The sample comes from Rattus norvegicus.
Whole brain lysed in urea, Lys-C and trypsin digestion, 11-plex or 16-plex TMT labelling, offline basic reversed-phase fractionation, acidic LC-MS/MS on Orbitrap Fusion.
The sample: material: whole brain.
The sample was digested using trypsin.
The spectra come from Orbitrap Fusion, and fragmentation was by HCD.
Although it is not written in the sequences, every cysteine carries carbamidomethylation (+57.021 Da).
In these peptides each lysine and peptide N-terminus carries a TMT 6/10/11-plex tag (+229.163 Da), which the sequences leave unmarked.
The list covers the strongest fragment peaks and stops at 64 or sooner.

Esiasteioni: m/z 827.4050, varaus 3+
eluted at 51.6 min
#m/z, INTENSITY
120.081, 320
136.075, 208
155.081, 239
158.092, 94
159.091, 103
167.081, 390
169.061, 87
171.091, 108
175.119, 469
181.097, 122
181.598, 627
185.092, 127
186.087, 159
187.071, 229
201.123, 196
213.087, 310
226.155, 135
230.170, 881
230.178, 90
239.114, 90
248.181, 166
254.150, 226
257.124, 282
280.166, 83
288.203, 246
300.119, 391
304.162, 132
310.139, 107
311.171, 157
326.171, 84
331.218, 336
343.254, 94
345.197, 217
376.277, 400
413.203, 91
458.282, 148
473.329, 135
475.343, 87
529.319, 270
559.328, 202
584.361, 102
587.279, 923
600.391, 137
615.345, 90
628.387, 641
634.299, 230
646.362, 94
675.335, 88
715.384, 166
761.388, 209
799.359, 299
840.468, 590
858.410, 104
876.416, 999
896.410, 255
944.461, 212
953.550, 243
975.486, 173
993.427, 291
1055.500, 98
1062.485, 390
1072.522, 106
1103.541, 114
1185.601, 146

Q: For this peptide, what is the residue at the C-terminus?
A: The residue is arginine (R).

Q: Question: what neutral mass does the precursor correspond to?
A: (m/z − 1.00728) × 3 = 2479.193 Da.

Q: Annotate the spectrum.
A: 175.119 (y1 +R); 288.203 (y2 +L); 634.299 (y5 +GCE); 345.197 (b1 +D); 458.282 (b2 +L); 559.328 (b3 +T); 646.362 (b4 +S); 761.388 (b5 +D); 876.416 (b6 +D); 975.486 (b7 +V); 1103.541 (b8 +Q); 158.092 (y1-NH3); 944.461 (y8-CH4SO); 1072.522 (y9-CH4SO); 1185.601 (y10-CH4SO); 858.410 (b6-H2O); 230.170 (whole tag)

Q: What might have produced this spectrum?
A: DLTSDDVQQLQNM(ox)LGCELR
How sure: 0.99

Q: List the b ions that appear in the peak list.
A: b1, b2, b3, b4, b5, b6, b7 and b8.

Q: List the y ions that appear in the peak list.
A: y1, y2 and y5.

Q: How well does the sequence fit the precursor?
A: The m/z should be 827.4035 in theory, so the error is +1.8 ppm.